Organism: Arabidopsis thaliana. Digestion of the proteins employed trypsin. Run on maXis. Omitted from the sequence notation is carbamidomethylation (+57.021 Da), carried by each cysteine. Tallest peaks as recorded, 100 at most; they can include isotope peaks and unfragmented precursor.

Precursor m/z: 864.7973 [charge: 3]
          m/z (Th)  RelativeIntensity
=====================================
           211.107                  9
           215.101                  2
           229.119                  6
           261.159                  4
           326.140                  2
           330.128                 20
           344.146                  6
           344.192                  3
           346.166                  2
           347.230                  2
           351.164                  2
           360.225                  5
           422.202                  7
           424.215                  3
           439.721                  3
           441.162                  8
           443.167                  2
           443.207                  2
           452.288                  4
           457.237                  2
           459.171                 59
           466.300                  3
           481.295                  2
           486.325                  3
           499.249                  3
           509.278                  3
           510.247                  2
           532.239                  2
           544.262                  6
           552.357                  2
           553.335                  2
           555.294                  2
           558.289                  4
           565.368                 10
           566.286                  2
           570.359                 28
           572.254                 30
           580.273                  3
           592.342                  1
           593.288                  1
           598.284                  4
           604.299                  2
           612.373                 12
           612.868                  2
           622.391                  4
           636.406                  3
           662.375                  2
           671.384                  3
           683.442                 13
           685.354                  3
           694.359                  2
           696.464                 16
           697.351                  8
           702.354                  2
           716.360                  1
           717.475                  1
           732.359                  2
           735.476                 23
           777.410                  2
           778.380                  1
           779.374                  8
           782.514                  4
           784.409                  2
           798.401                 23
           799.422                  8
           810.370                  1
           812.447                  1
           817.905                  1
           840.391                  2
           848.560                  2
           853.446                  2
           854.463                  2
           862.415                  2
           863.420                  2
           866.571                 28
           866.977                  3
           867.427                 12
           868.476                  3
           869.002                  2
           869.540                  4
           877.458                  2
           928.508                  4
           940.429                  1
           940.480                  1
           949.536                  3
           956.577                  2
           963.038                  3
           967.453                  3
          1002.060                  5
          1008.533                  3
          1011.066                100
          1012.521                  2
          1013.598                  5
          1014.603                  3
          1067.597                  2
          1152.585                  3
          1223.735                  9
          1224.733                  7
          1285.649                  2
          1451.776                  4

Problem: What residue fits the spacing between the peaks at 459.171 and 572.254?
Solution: The step is 113.083; leucine or isoleucine (L/I) has residue mass 113.084 and matches it.

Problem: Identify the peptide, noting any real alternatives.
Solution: [+42.0106]-SVDDLPPSSASAVTPLGSSVIPIVNK
Estimated confidence: 0.99
Other candidates: none close

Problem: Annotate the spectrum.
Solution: 211.107 b2-H2O, 215.101 internal VD, 229.119 b2, 261.159 y2, 326.140 b3-H2O, 330.128 internal VDD, 344.146 b3, 360.225 y3, 441.162 b4-H2O, 459.171 b4, 544.262 a5, 553.335 y5-NH3, 570.359 y5, 572.254 b5, 612.373 y12++, 683.442 y6, 782.514 y7, 869.540 y8, 940.429 b9, 956.577 y9, 1002.060 y21-H2O++, 1011.066 y21++, 1013.598 y10, 1014.603 y10 isotope, 1067.597 y22++, 1223.735 y12, 1224.733 y12 isotope

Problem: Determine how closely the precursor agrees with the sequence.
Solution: We calculate m/z 864.7971, so the error is +0.3 ppm.

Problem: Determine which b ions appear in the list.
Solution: b2, b3, b4, b5 and b9.